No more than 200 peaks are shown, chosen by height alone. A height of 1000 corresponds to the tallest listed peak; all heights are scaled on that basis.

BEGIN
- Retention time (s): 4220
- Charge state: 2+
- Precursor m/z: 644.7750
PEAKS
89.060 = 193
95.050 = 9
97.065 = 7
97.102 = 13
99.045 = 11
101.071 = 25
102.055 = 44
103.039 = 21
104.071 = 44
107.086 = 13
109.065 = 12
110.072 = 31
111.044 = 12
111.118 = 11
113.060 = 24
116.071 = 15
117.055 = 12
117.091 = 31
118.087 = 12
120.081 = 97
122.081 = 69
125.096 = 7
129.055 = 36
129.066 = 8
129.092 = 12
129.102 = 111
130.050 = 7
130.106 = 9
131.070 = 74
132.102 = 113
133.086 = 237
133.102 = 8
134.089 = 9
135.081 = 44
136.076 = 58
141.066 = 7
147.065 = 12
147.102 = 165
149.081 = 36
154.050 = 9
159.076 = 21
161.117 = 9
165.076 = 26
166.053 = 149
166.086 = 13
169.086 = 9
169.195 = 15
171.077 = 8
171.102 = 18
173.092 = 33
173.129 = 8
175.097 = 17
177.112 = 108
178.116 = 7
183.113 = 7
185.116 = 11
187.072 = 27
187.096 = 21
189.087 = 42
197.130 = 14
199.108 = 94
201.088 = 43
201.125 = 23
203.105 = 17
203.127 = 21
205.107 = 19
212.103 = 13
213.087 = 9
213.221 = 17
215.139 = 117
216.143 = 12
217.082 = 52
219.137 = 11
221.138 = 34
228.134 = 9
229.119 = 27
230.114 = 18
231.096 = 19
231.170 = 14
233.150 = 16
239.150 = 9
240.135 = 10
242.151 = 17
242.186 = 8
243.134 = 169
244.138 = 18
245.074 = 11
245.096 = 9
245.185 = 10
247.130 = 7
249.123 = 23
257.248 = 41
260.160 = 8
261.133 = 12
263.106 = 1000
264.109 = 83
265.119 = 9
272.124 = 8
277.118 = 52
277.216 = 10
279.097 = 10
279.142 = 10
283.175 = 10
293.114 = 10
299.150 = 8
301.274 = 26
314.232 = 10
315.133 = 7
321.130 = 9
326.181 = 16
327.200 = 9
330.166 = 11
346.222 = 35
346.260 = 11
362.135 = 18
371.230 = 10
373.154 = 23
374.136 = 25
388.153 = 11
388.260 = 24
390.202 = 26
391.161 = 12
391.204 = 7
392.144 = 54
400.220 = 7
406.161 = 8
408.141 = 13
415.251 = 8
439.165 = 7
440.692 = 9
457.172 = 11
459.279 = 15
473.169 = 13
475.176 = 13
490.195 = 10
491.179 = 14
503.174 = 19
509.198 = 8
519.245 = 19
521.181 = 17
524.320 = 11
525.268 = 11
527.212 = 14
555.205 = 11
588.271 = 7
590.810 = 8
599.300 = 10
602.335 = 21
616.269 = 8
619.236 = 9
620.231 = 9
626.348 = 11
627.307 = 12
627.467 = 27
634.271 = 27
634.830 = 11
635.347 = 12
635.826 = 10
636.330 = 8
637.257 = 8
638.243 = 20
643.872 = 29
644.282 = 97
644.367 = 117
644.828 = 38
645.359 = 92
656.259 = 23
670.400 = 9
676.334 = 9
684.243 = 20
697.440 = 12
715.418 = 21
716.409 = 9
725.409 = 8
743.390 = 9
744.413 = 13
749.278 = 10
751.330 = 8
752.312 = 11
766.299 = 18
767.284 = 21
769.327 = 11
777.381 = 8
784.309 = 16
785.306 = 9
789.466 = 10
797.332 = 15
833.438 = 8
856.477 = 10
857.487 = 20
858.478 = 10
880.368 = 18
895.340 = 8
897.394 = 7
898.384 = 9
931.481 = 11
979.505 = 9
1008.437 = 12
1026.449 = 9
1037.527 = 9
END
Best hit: IEFEDYTQPM(ox)
Confidence: near certain
Modified residues: oxidation on M10; Calculated monoisotopic mass: 1287.5329 Da; Precursor error: +2.0 ppm; Bond coverage: 8 of 9; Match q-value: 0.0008; Protein: Formin-binding protein 1 (FNBP1, Q96RU3); Neutral mass: 1287.535 Da
Fragment annotation:
mz,ion
166.053,y1
263.106,y2
391.161,y3
243.134,b2
390.202,b3
519.245,b4
634.271,b5
797.332,b6
898.384,b7
1026.449,b8
199.108,y2-CH4SO
245.096,y2-H2O
373.154,y3-H2O
374.136,y3-NH3
638.243,y5-NH3
880.368,b7-H2O
1008.437,b8-H2O
215.139,a2
388.153,int. EFE-H2O
392.144,int. FED
406.161,int. EFE
408.141,int. EDY
555.205,int. FEDY
101.071,immonium Q
102.055,immonium E
120.081,immonium F
136.076,immonium Y
216.143,a2 isotope
244.138,b2 isotope
264.109,y2 isotope
391.204,b3 isotope

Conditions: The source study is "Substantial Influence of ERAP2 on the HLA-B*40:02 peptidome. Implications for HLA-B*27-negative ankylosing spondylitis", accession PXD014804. Organism: Homo sapiens. The sample: strain: HMy2.C1R transfected with HLA-B*40:02; material: B lymphoblastoid cells; extract: HLA class I-bound peptides (W6/32 immunoaffinity, acid elution). The workflow contained no protease digestion step. Instrument used: Q Exactive. Fragmentation used: HCD.